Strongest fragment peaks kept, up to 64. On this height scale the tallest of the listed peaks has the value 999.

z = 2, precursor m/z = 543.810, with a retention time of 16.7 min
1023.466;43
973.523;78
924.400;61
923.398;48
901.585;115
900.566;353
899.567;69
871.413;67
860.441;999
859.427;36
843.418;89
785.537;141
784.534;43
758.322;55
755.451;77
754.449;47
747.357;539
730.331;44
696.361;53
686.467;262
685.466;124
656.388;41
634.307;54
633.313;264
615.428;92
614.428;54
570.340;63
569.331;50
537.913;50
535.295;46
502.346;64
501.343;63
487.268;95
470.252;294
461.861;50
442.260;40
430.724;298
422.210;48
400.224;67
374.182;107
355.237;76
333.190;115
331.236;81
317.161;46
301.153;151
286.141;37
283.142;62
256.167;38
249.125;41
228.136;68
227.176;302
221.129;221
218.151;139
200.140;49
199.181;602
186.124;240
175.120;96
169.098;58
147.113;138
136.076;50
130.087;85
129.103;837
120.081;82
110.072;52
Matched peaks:
y1 +R: 175.120
y3 +SA: 333.190
y4 +H: 470.252
y5 +Y: 633.313
y5++: 317.161
y6 +N: 747.357
y6++: 374.182
y7 +L: 860.441
y7++: 430.724
y8 +I: 973.523
y8++: 487.268
b2 +LI: 227.176
y6-NH3: 730.331
y7-NH3: 843.418
y7-NH3++: 422.210
a2: 199.181
precursor-NH3++: 535.295
LN-CO internal: 200.140
LN internal: 228.136
imm(H): 110.072
imm(Y): 136.076
Possible peptides:
1. LILNYHSAR: 99%
Modified residues: none; Share of listed intensity explained: 48%; Bond coverage: 7 of 8; Source protein: Uncharacterized protein (DVU_1174, Q72CV9); Residues: 85-93; Neutral mass: 1085.605 Da; Stretches of unproven order: S7-A8
Further peaks fit a co-eluting peptide: GKDVAIAVIAK, charge 2, m/z 542.84; its peaks: y1 147.113, b2 186.124, y2 218.151, b3 301.153, y3 331.236, b4 400.224, y5 501.343, y6 614.428, y7 685.466, b8 754.449, y8 784.534

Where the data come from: The study's record names Nitratidesulfovibrio vulgaris str. Hildenborough and Methanococcus maripaludis S2. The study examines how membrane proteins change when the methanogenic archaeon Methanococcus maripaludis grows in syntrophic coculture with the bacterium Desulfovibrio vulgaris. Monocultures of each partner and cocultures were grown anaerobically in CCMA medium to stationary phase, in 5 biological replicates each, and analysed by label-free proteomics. Experimental condition: material: whole cells; medium: CCMA medium, anaerobic, 37 °C; time: stationary phase. The peptides come from proteins digested with trypsin. Fragmentation was carried out by HCD, with Orbitrap Exploris 480 as the instrument.